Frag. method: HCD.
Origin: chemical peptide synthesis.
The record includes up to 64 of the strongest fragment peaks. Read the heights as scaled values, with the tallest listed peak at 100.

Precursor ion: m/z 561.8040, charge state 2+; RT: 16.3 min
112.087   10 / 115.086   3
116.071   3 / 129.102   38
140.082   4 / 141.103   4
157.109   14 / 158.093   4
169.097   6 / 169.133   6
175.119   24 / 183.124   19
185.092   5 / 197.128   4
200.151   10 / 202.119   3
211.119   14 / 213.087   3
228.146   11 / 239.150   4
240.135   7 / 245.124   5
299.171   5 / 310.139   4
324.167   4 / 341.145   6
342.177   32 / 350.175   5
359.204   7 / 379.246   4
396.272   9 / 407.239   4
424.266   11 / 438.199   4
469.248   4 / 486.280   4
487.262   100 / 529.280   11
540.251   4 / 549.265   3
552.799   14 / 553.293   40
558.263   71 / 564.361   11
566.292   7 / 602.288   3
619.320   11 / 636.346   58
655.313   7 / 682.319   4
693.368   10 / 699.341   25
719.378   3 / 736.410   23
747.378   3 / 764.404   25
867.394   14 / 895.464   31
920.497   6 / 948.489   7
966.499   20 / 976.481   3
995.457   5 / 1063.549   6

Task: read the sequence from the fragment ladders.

Precursor m/z 561.8040 at 2+ works out to 1121.593 Da neutral mass.

y ions, from the C-terminus, starting at water plus a proton (19.018):
y1 175.119: +156.101 = R
y3 359.204: +184.085 = possibly P + S
y? 487.262: +128.058 = possibly Q, or A + G
y? 602.288: +115.026 = D
y? 699.341: +97.053 = P
y? 895.464: +196.123 = possibly P + V
y? 966.499: +71.035 = A
Between the last y ion and the whole peptide (MH+): 156.10 = R

With a proton (1.007) as the starting point, the b ladder from the N-terminus reads:
b2 228.146: +227.139 = possibly A + R, or L/I + N, or Q + V
b4 424.266: +196.120 = possibly P + V
b6 636.346: +212.080 = possibly D + P
b7 693.368: +57.022 = G
b8 764.404: +71.036 = A
b10 948.489: +184.085 = possibly P + S
From the last b ion to the whole peptide (MH+, less water): 156.10 = R

Reading, N- to C-terminus: RA<196.120>PDGA<184.085>R (unresolved stretches are given as masses).

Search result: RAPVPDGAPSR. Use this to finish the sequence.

196.120 = PV (calculated 196.121)
184.085 = PS (calculated 184.085)
The whole peptide comes to 1121.594 Da, against 1121.593 measured.

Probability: 0.99
Explained peaks: imm. R-NH3 (112.087), int AP-CO (141.103), y(1)-H2O+ (157.109), y(1)-NH3+ (158.093), int AP (169.097), int PV-CO (169.133), y(1)+ (175.119), int PS (185.092), int PV (197.128), a(2)+ (200.151), b(2)-NH3+ (211.119), int PD (213.087), b(2)+ (228.146), y(2)-NH3+ (245.124), int PDGA (341.145), y(3)-NH3+ (342.177), y(7)++ (350.175), y(3)+ (359.204), a(4)+ (396.272), b(4)-NH3+ (407.239), b(4)+ (424.266), int PDGAP (438.199), y(5)-H2O+ (469.248), y(5)+ (487.262), parent-H2O++ (552.799), parent-NH3++ (553.293), y(6)+ (602.288), b(6)-NH3+ (619.320), b(6)+ (636.346), y(7)-NH3+ (682.319), b(7)+ (693.368), y(7)+ (699.341), a(8)+ (736.410), b(8)-NH3+ (747.378), b(8)+ (764.404), y(9)+ (895.464), a(10)+ (920.497), b(10)+ (948.489), y(10)+ (966.499)